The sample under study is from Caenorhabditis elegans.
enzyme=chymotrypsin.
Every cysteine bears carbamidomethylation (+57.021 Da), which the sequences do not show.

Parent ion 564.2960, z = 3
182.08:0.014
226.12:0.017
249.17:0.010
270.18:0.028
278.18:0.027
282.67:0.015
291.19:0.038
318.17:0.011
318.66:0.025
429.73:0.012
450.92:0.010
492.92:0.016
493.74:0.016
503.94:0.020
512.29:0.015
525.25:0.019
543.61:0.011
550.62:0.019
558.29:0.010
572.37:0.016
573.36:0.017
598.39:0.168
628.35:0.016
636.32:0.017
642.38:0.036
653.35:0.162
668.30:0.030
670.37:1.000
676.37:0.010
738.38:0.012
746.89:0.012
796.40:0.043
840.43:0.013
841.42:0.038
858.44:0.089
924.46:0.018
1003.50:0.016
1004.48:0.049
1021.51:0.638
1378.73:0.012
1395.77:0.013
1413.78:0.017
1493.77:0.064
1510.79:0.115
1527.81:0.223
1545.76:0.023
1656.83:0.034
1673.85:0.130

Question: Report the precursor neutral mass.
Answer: A neutral mass of 1689.866 Da follows from (m/z − 1.00728) × 3.

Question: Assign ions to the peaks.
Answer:
ion	m/z
y1	182.08
y5	668.30
y6	796.40
y7	924.46
y8	1021.51
b4++	278.18
b5	670.37
b8++	512.29
b11	1395.77
y8-H2O	1003.50
y8-NH3	1004.48
y12-NH3	1545.76
b2-NH3	226.12
b5-NH3	653.35
b11-NH3	1378.73
b12-NH3++	746.89
a5	642.38
p-H2O+++	558.29

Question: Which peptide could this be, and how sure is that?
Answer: KNRRDPQKSRENY - firm, 99%

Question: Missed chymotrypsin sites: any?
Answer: None present.